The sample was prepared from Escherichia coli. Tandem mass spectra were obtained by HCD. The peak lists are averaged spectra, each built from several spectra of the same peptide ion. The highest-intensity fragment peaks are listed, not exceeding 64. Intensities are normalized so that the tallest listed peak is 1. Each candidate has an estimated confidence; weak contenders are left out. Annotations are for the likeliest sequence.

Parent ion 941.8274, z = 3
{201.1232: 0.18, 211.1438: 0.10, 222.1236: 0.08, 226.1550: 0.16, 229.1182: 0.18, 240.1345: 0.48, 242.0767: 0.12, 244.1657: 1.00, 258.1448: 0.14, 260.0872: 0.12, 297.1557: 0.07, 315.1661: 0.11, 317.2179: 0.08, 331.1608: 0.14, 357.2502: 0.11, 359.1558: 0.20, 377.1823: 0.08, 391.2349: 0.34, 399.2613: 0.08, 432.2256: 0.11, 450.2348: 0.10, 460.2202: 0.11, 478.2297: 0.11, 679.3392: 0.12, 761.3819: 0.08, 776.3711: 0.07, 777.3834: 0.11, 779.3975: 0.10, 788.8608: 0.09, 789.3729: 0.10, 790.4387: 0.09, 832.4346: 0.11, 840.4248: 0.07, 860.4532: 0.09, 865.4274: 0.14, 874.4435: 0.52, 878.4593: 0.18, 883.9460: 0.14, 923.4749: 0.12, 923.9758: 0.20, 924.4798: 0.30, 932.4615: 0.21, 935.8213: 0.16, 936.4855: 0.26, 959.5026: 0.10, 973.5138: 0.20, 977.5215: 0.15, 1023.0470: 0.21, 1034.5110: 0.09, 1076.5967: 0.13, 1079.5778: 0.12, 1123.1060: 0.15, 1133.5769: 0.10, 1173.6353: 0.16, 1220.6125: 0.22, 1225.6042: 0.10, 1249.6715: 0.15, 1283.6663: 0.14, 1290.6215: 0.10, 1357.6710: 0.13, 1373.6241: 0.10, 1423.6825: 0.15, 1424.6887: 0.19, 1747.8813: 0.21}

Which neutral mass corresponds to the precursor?
Mass (neutral) 2822.460 Da, computed as (m/z − 1.00728) × 3.

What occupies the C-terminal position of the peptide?
Lysine, written K.

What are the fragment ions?
  244.1657 y2
  357.2502 y3
  790.4387 y7
  1034.5110 y9
  1133.5769 y10
  1220.6125 y11
  1357.6710 y12
  679.3392 y12++
  776.3711 y14++
  1747.8813 y16
  874.4435 y16++
  923.9758 y17++
  973.5138 y18++
  1023.0470 y19++
  1079.5778 y20++
  1123.1060 y21++
  1283.6663 y24++
  258.1448 b2
  315.1661 b3
  478.2297 b4
  779.3975 b7
  878.4593 b8
  977.5215 b9
  1076.5967 b10
  1173.6353 b11
  226.1550 y2-H2O
  865.4274 y16-H2O++
  240.1345 b2-H2O
  297.1557 b3-H2O
  460.2202 b4-H2O
  761.3819 b7-H2O
  860.4532 b8-H2O
  959.5026 b9-H2O
  1225.6042 b23-NH3++
  450.2348 a4
  935.8213 p-H2O+++
  201.1232 internal SL
  211.1438 internal LP
  229.1182 internal VE
  399.2613 internal SLVV
  924.4798 y17++ M+1

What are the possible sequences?
EKGYTSLVVVPVGHHSVEDFNATLPK (very strong, 99%)

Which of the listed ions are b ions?
b2, b3, b4, b7, b8, b9, b10 and b11.

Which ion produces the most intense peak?
The signal at m/z 244.1657 corresponds to y2, namely the last 2 residues (PK), charge 1+.

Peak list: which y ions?
y2, y3, y7, y9, y10, y11, y12, y14, y16, y17, y18, y19, y20, y21 and y24.

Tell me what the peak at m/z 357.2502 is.
m/z 357.2502 = y3; the last 3 residues (LPK), charge 1+.